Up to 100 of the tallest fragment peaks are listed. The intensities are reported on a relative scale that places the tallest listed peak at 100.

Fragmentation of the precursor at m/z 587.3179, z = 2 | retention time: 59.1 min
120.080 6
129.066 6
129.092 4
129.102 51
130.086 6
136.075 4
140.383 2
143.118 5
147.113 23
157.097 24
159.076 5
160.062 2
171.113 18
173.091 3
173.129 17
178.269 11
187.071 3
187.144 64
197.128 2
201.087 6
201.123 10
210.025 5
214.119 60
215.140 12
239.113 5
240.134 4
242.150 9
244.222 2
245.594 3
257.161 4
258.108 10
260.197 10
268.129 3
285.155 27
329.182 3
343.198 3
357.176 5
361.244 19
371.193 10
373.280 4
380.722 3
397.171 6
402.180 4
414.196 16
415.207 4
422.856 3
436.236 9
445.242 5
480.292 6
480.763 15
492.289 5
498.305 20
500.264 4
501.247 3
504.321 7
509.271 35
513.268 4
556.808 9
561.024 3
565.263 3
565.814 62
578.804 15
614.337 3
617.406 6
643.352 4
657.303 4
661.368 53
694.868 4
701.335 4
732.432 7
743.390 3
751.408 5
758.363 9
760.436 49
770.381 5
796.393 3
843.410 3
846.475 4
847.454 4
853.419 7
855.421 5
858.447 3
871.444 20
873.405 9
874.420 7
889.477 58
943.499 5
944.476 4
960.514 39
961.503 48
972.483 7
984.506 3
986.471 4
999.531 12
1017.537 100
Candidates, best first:
1. [Carbamyl]-LGAEVYHTLK [0.80]
Neutral mass: 1172.621 Da
Identified fragments:
int GA: 129.066
a1: 129.102
y1-NH3: 130.086
immonium Y: 136.075
y1: 147.113
b1: 157.097
int AE-CO: 173.091
int TL-CO: 187.144
int TL-H2O: 197.128
int AE: 201.087
b2: 214.119
int TL: 215.140
int HT: 239.113
a3: 257.161
int GAE: 258.108
y2: 260.197
b3: 285.155
int GAEV: 357.176
y3: 361.244
y6 2+: 380.722
int YHT: 402.180
b4: 414.196
y7-H2O 2+: 436.236
y7 2+: 445.242
y4-H2O: 480.292
y8 2+: 480.763
y4: 498.305
y9-H2O 2+: 500.264
int VYHT: 501.247
y9 2+: 509.271
b5: 513.268
p-NH3 2+: 578.804
y5-H2O: 643.352
y5: 661.368
y6: 760.436
y7: 889.477
y8: 960.514
y9-H2O: 999.531
y9: 1017.537

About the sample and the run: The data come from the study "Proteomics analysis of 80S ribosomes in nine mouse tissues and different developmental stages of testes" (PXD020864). Source organism: Mus musculus. Sample conditions: material: brain; time: adult; extract: 80S ribosome (monosome) proteins. The sample was digested using trypsin. Recorded with HCD fragmentation (instrument: Orbitrap Fusion Lumos).